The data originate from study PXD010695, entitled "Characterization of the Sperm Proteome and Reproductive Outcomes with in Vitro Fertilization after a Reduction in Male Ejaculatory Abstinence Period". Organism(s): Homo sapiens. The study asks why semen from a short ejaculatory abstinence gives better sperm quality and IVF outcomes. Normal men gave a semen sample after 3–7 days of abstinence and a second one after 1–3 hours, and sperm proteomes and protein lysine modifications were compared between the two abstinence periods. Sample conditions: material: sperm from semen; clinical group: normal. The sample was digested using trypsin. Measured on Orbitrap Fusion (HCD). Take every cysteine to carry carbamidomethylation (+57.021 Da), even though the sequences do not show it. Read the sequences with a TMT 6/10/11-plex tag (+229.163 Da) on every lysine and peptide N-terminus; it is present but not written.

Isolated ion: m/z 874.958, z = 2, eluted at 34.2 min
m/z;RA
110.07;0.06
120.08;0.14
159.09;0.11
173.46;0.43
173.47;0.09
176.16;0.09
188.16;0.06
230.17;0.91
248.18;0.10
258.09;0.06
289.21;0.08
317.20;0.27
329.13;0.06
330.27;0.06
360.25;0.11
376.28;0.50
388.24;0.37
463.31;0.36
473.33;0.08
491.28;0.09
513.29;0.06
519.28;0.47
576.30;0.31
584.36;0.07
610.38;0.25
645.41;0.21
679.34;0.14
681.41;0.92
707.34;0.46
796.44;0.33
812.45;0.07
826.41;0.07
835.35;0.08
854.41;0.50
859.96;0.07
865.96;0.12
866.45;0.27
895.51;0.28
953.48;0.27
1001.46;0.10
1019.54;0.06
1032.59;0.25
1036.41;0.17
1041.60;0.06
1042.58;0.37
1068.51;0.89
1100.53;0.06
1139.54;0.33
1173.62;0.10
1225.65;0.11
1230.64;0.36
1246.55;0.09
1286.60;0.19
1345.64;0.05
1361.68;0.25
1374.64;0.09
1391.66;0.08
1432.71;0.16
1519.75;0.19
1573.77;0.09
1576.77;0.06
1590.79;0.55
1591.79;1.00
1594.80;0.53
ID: SAMGMFVDAFSK (confidence 99%)
Mods: only the fixed ones
Calculated monoisotopic mass: 1747.9043 Da
Peak identities:
m/z 120.08: F immonium
m/z 230.17: whole tag
m/z 289.21: a1
m/z 317.20: b1
m/z 360.25: a2
m/z 376.28: y1
m/z 388.24: b2
m/z 463.31: y2
m/z 491.28: a3
m/z 519.28: b3
m/z 576.30: b4
m/z 610.38: y3
m/z 679.34: a5
m/z 681.41: y4
m/z 707.34: b5
m/z 796.44: y5
m/z 826.41: a6
m/z 854.41: b6
m/z 865.96: precursor-H2O++
m/z 866.45: precursor-NH3++
m/z 895.51: y6
m/z 953.48: b7
m/z 1042.58: y7
m/z 1068.51: b8
m/z 1139.54: b9
m/z 1173.62: y8
m/z 1230.64: y9
m/z 1286.60: b10
m/z 1361.68: y10
m/z 1432.71: y11